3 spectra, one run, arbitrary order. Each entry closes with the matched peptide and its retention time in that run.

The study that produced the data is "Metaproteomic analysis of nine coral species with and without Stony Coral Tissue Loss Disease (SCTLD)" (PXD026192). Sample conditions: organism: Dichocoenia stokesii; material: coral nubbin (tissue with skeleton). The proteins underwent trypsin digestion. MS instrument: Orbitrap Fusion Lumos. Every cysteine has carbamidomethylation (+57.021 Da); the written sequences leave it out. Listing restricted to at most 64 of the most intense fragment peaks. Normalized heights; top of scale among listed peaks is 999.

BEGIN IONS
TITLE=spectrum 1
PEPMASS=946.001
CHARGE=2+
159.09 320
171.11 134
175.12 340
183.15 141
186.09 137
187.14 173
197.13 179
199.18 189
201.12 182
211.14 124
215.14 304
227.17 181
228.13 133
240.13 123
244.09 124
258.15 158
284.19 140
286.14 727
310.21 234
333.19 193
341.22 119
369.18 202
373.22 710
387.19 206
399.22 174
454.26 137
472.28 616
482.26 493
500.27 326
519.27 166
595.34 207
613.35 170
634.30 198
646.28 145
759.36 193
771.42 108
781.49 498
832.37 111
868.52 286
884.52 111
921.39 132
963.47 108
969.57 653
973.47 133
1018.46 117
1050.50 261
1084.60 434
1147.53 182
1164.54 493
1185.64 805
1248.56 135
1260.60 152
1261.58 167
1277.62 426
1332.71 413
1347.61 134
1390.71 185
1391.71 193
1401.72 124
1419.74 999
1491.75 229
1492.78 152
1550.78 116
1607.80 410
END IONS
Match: GLIGMSFTN[Deamidated]TSPLVVPTR (99%)
Explained peaks: 171.11 b2, 175.12 y1, 183.15 int. PL-CO, 197.13 int. VP, 199.18 int. LI-CO, 211.14 int. PL, 227.17 int. LI, 284.19 b3, 286.14 int. TSP, 310.21 int. PLV, 341.22 b4, 373.22 y3, 399.22 int. TSPL, 472.28 y4, 781.49 y7, 868.52 y8, 969.57 y9, 1084.60 y10, 1185.64 y11, 1332.71 y12, 1550.78 y14, 1607.80 y15
Recorded at 61.7 min

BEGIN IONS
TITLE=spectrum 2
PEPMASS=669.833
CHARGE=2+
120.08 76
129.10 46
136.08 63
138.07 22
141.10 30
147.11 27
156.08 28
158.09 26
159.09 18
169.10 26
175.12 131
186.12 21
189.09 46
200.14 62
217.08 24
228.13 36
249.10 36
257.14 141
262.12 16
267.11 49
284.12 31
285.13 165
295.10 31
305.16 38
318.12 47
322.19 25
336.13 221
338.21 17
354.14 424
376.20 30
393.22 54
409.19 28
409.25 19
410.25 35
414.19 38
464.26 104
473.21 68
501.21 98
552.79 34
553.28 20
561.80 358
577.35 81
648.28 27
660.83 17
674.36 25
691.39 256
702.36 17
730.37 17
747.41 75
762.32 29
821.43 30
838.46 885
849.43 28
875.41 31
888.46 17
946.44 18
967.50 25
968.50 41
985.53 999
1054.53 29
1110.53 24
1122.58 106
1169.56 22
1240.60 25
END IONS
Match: SEHFFNLAAFR (99%)
Explained peaks: 120.08 imm F, 158.09 y1-NH3, 175.12 y1, 189.09 a2, 200.14 int. NL-CO, 217.08 b2, 228.13 int. NL, 249.10 int. EH-H2O, 257.14 int. HF-CO, 262.12 int. FN, 267.11 int. EH, 285.13 int. HF, 305.16 y2-NH3, 322.19 y2, 336.13 b3-H2O, 354.14 b3, 376.20 y3-NH3, 393.22 y3, 409.19 int. FFN, 464.26 y4, 473.21 a4, 501.21 b4, 553.28 y9-NH3++, 561.80 y9++, 577.35 y5, 648.28 b5, 660.83 precursor-H2O++, 674.36 y6-NH3, 691.39 y6, 762.32 b6, 821.43 y7-NH3, 838.46 y7, 875.41 b7, 946.44 b8, 968.50 y8-NH3, 985.53 y8, 1122.58 y9
Recorded at 46.9 min

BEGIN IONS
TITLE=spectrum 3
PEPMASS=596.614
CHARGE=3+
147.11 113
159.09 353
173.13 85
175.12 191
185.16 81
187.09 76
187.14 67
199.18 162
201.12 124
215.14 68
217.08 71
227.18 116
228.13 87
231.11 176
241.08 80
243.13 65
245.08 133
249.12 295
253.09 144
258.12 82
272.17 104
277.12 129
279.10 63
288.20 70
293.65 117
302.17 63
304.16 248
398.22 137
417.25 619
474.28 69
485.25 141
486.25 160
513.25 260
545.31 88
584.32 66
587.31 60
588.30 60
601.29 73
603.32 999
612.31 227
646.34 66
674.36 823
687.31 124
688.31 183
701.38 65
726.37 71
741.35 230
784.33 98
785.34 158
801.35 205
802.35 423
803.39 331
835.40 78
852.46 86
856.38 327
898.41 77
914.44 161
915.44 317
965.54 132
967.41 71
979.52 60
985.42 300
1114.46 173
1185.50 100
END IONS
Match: FLHDVEDEEAWIRE (99%)
Explained peaks: 159.09 imm W, 217.08 int. ED-CO, 245.08 int. ED, 253.09 int. HD, 258.12 int. AW, 293.65 y4-NH3++, 302.17 y4++, 304.16 y2, 398.22 b3, 417.25 y3, 485.25 a4, 513.25 b4, 584.32 a5, 603.32 y4, 612.31 b5, 674.36 y5, 741.35 b6, 856.38 b7, 914.44 y7-H2O, 967.41 b8-H2O, 985.42 b8, 1114.46 b9, 1185.50 b10
Recorded at 47.1 min